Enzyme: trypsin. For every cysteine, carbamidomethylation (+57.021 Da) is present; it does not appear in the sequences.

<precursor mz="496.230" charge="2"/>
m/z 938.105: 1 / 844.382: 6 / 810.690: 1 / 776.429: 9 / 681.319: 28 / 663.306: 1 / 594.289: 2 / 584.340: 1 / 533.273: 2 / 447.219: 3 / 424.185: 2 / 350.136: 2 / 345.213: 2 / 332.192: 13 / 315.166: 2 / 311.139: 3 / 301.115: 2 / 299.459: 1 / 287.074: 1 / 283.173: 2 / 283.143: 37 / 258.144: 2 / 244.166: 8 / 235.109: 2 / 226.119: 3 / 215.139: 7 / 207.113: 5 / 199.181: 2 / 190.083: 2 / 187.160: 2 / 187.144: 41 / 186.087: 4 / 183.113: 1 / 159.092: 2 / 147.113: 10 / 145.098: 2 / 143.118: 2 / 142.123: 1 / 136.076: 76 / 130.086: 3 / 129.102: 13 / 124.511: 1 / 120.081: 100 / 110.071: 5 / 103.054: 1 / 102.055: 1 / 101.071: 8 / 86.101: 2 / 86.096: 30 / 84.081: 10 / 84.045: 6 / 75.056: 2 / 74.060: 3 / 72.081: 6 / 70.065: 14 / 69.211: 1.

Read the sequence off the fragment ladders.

The precursor's neutral mass is 990.445 Da, given m/z 496.230 and charge 2+.

Reading the y ions from the C-terminus, with water plus a proton (19.018) as the start:
y1 147.113: +128.095 = K
y3 332.192: +185.079 = a gap, perhaps A + N, or G + Q
y4 447.219: +115.027 = D
y5 594.289: +147.070 = F
y6 681.319: +87.030 = S
y7 844.382: +163.063 = Y
From the last y ion to the whole peptide (MH+): 147.07 = F

The steps fix FYSFD[185.079 Da]K, where a mass stands for residues that they leave open.

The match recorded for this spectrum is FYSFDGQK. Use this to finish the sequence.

The gap of 185.079 is GQ, calculated 185.080.
The peptide's calculated mass is 990.445 Da.

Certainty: confident, 99%
Fragment annotation: 120.081 -> Imm-F | 136.076 -> Imm-Y | 283.143 -> a2 | 681.319 -> y6 | 332.192 -> y3 | 129.102 -> y1-H2O | 84.081 -> Imm-K-NH3 | 147.113 -> y1 | 101.071 -> Imm-Q | 844.382 -> y7 | 84.045 -> Imm-Q-NH3 | 207.113 -> SF-CO internal | 186.087 -> GQ internal | 311.139 -> b2 | 130.086 -> y1-NH3 | 447.219 -> y4 | 235.109 -> SF internal | 594.289 -> y5 | 301.115 -> DGQ internal | 258.144 -> y2-NH3 | 350.136 -> SFD internal | 315.166 -> y3-NH3 | 663.306 -> y6-H2O